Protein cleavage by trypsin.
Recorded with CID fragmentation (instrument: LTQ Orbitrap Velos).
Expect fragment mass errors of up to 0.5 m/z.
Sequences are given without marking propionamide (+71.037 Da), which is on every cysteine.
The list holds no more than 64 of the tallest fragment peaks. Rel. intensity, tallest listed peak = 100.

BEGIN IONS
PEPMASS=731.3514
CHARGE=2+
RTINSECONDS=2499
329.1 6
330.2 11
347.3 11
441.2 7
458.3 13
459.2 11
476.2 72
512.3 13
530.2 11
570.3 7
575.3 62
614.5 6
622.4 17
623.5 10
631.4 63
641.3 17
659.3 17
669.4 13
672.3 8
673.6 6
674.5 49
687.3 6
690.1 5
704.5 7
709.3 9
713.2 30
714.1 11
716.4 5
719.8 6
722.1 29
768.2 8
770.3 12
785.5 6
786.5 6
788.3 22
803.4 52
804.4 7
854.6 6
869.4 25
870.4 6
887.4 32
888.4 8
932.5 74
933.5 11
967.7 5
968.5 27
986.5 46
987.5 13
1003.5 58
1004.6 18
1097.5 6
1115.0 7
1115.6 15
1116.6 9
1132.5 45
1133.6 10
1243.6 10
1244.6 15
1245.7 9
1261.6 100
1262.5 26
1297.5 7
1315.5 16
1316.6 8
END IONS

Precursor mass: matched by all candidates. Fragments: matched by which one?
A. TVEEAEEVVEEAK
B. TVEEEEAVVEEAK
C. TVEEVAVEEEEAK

TVEEAEEVVEEAK, candidate A. Ion matches (b and y): 20 for A, 16 for B and 12 for C.

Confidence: confident, 99%
Fragment matches: 330.2 = b3, 347.3 = y3, 441.2 = b4-H2O, 476.2 = y4, 512.3 = b5-H2O, 530.2 = b5, 575.3 = y5, 622.4 = y11-H2O++, 631.4 = y11++, 641.3 = b6-H2O, 659.3 = b6, 674.5 = y6, 770.3 = b7-H2O, 785.5 = y7-H2O, 788.3 = b7, 803.4 = y7, 804.4 = y7 isotope, 869.4 = b8-H2O, 887.4 = b8, 888.4 = b8 isotope, 932.5 = y8, 933.5 = y8 isotope, 968.5 = b9-H2O, 986.5 = b9, 987.5 = b9 isotope, 1003.5 = y9, 1004.6 = y9 isotope, 1097.5 = b10-H2O, 1132.5 = y10, 1133.6 = y10 isotope, 1243.6 = y11-H2O, 1244.6 = b11, 1245.7 = b11 isotope, 1261.6 = y11, 1262.5 = y11 isotope, 1297.5 = b12-H2O, 1315.5 = b12, 1316.6 = b12 isotope